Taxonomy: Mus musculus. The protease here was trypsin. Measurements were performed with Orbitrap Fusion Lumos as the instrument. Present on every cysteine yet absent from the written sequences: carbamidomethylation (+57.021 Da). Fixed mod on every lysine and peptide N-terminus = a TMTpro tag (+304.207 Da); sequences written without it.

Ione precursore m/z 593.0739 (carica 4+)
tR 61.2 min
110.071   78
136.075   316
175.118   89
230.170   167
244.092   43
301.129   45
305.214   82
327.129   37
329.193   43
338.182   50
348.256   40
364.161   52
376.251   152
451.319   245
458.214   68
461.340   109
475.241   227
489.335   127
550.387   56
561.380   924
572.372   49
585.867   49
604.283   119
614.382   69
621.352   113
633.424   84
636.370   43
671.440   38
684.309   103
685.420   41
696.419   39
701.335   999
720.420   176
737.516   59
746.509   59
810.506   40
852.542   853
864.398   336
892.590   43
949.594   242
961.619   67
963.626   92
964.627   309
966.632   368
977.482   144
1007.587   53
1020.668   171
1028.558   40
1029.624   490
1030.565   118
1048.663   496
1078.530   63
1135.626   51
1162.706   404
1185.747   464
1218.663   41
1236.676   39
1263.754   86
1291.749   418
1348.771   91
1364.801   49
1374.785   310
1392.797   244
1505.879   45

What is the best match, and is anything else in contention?
KDPVNETLYPEHYR
Match confidence: 0.99
Next best: none

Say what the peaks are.
110.071 (Imm-H); 136.075 (Imm-Y); 175.118 (y1); 244.092 (internal-NE); 301.129 (internal-HY); 305.214 (intact tag); 338.182 (y2); 364.161 (internal-PEH); 458.214 (y3-NH3); 475.241 (y3); 604.283 (y4); 684.309 (y5-NH3); 701.335 (y5); 737.516 (b1); 852.542 (b2); 864.398 (y6); 949.594 (b3); 977.482 (y7); 1020.668 (a4); 1048.663 (b4); 1078.530 (y8); 1162.706 (b5); 1263.754 (a6); 1291.749 (b6); 1364.801 (a7); 1374.785 (b7-H2O); 1392.797 (b7); 1505.879 (b8)

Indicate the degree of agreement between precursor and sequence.
The error is -0.3 ppm, given a calculated m/z of 593.0741.